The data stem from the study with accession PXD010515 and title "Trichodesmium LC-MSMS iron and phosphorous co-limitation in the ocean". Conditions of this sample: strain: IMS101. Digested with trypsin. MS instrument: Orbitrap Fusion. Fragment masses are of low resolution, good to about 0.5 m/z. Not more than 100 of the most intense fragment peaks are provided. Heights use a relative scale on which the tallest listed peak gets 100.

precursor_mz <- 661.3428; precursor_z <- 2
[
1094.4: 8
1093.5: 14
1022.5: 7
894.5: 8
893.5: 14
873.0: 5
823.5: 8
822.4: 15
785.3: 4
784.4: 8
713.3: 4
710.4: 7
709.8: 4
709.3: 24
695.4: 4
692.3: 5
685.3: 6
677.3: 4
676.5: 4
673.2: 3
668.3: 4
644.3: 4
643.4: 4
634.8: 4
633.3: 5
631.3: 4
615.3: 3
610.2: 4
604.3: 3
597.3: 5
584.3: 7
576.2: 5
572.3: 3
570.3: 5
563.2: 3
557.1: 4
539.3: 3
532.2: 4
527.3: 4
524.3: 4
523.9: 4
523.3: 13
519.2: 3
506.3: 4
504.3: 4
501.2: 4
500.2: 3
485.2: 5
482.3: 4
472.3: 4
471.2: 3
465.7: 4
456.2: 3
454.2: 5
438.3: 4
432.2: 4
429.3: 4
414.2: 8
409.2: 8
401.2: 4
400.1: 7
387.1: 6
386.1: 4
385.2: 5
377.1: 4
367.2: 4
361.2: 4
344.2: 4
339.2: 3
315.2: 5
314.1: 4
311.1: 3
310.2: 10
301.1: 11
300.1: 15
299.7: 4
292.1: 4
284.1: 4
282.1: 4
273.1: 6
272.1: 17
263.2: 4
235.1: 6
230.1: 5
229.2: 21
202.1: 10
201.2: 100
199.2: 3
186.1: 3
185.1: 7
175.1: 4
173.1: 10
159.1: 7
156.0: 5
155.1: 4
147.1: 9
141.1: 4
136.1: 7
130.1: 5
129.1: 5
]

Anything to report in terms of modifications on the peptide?
Negative.

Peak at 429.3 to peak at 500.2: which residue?
That is a gap of 70.9, so it matches alanine (A) (residue mass 71.0).

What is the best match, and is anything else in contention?
DIAEAIWNVYK
Match confidence: 0.99

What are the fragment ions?
147.1 y1+ | 310.2 y2+ | 409.2 y3+ | 523.3 y4+ | 709.3 y5+ | 822.4 y6+ | 893.5 y7+ | 1022.5 y8+ | 1093.5 y9+ | 229.2 b2+ | 300.1 b3+ | 429.3 b4+ | 500.2 b5+ | 129.1 y1-H2O+ | 292.1 y2-H2O+ | 506.3 y4-NH3+ | 692.3 y5-NH3+ | 282.1 b3-H2O+ | 482.3 b5-H2O+ | 201.2 a2+ | 272.1 a3+ | 136.1 Imm-Y | 159.1 Imm-W | 823.5 y6+ iso1 | 894.5 y7+ iso1 | 1094.4 y9+ iso1